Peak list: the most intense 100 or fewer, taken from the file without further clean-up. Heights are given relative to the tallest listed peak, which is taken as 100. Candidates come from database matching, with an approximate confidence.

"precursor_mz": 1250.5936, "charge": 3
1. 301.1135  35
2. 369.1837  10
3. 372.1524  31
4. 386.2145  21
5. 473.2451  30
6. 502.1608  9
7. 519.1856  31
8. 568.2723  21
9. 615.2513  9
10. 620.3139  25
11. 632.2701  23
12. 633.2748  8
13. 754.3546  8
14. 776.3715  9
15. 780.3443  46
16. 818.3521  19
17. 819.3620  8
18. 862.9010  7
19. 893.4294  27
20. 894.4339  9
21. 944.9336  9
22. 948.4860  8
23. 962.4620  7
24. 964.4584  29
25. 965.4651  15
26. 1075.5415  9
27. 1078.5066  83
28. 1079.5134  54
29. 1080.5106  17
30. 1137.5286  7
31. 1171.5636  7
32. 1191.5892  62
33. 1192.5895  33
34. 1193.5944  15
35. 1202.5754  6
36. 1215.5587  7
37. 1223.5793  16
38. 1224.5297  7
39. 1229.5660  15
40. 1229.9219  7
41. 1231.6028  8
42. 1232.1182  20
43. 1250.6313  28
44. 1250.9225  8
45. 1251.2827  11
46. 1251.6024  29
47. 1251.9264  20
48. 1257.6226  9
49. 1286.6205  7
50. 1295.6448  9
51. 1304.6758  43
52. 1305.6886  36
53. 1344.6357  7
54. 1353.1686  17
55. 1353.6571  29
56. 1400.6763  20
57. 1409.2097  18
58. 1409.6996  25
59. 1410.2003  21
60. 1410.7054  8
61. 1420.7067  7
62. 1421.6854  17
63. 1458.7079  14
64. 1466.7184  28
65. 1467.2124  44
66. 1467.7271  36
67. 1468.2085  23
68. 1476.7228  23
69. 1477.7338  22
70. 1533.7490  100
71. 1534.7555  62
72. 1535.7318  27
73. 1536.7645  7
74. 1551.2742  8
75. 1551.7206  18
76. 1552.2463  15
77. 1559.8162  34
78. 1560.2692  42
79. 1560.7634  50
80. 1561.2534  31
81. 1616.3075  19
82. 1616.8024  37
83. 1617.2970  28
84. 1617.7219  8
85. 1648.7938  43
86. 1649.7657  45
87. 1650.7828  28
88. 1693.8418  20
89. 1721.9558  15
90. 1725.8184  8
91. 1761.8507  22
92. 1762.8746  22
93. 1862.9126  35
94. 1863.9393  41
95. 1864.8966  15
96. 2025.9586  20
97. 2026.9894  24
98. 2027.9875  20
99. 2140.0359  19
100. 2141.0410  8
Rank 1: DGQAM[Oxidation]LWDLNEGKHLYTLDGGDIINALC[Carbamidomethyl]FSPNR (very high)
Precursor error: -0.6 ppm | Explained intensity: 61% | Bond coverage: 22 of 32 | Taxon: Homo sapiens
Ion assignments: 301.1135 b3, 369.1837 y3-NH3, 372.1524 b4, 386.2145 y3, 473.2451 y4, 502.1608 b5-NH3, 519.1856 b5, 568.2723 b6-CH4SO, 615.2513 b6-NH3, 620.3139 y5, 632.2701 b6, 633.2748 b6 isotope, 754.3546 b7-CH4SO, 780.3443 y6, 818.3521 b7, 819.3620 b7 isotope, 862.9010 b15^2, 893.4294 y7, 894.4339 y7 isotope, 964.4584 y8, 965.4651 y8 isotope, 1078.5066 y9, 1079.5134 y9 isotope, 1080.5106 y9 2nd isotope, 1137.5286 b20^2, 1191.5892 y10, 1192.5895 y10 isotope, 1193.5944 y10 2nd isotope, 1286.6205 y23-H2O^2, 1295.6448 y23^2, 1304.6758 y11, 1305.6886 y11 isotope, 1400.6763 y25-NH3^2, 1409.2097 y25^2, 1409.6996 y25^2 isotope, 1410.2003 y25^2 2nd isotope, 1410.7054 y25^2 3rd isotope, 1458.7079 y13-H2O, 1466.7184 y26^2, 1467.2124 y26^2 isotope, 1476.7228 y13, 1477.7338 y13 isotope, 1533.7490 y14, 1534.7555 y14 isotope, 1616.3075 y28^2, 1616.8024 y28^2 isotope, 1617.2970 y28^2 2nd isotope, 1648.7938 y15, 1761.8507 y16, 1862.9126 y17, 2025.9586 y18

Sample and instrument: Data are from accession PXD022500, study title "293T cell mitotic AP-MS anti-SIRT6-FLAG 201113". Organism of origin: Homo sapiens. Sample details: strain: HEK293T; material: cells; treatment: paclitaxel (mitotic arrest); time: mitosis; medium: DMEM with 10% fetal bovine serum; extract: anti-FLAG immunoprecipitation, in-gel digest. Peptides were generated by digestion with trypsin. Spectra from Q Exactive HF, fragmentation method HCD.